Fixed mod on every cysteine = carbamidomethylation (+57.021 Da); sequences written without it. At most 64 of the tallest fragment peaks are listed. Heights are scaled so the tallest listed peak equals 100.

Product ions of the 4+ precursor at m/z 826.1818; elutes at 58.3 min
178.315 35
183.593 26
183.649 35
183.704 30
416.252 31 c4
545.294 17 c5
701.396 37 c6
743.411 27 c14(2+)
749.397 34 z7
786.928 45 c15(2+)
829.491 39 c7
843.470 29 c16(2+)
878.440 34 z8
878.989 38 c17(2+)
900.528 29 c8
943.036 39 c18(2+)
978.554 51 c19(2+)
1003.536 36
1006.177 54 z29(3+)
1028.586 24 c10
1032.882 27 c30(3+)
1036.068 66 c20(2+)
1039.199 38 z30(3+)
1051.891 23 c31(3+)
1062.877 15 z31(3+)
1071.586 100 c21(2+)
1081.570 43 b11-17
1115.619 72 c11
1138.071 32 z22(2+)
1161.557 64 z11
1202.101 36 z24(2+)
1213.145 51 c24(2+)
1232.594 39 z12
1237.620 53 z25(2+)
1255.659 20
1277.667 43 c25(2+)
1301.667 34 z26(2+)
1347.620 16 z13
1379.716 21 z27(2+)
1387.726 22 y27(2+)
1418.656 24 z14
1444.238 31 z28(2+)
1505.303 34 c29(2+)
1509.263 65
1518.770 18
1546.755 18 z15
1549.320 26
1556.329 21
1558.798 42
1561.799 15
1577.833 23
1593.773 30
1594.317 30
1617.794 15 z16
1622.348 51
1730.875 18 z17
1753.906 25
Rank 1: VAVEERKAAGSRDVSLAKADAAPDEKVLDSGF, 99%
Modifications: none; Molecular formula: C141H233N41O50; Precursor mass error: +0.9 ppm; Matched intensity: 73%; Backbone bonds with an ion: 23 of 31; Protein match: Polymeric immunoglobulin receptor (PIGR, P01833); Residues: 560-591; Neutral mass: 3300.698 Da

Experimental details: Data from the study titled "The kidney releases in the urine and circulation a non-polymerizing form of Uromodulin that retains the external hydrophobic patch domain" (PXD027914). Sample from Homo sapiens. Sample details: method: Orbitrap Fusion Lumos, chymotrypsin digest, EThcD. The peptides result from digestion with chymotrypsin. Fragmentation mode: EThcD.